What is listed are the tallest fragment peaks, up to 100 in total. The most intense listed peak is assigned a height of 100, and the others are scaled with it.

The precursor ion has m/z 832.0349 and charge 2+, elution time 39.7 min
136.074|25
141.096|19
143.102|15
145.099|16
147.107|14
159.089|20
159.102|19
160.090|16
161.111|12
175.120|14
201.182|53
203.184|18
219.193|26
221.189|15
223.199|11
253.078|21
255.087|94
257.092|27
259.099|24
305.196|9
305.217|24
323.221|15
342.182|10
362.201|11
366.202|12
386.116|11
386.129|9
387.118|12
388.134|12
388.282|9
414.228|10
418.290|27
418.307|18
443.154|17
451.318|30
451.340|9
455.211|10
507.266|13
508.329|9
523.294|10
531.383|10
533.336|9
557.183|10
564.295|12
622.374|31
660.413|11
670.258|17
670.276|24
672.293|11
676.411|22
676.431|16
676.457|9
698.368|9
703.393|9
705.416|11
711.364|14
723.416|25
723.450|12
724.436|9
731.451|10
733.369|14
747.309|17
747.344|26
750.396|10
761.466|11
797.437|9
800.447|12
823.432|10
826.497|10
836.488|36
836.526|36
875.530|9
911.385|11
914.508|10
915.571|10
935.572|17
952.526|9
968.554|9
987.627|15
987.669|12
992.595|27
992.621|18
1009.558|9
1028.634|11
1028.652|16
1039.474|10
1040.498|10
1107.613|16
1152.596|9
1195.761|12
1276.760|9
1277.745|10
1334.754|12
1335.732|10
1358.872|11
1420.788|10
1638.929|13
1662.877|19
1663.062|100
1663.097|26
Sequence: (+304.21)-LLETILPQK(+304.21), highly likely, 90%
Modifications: an iTRAQ 8-plex tag on the N-terminus and an iTRAQ 8-plex tag on K9
Molecular formula: C63[13C]14H135N17[15N]2O20
Calculated monoisotopic mass: 1662.0541 Da
Bonds covered: 6 of 8
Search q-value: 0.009
Measured neutral mass: 1662.055 Da
Residues whose order the peaks leave open: P7-Q8
Assigned peaks:
  1663.062 prec
  451.318 y1
  418.290 b1
  676.431 y3
  987.627 b6
  761.466 b4
  660.413 b3
  531.383 b2

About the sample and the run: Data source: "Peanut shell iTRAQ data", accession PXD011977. The sample was taken from Arachis hypogaea. Recorded for this sample: run type: fraction series; material: shell; extract: high-pH reversed-phase peptide fraction; itraq channels: mixed treatment conditions. The proteins underwent trypsin digestion. Measurements were performed with TripleTOF 5600 as the instrument.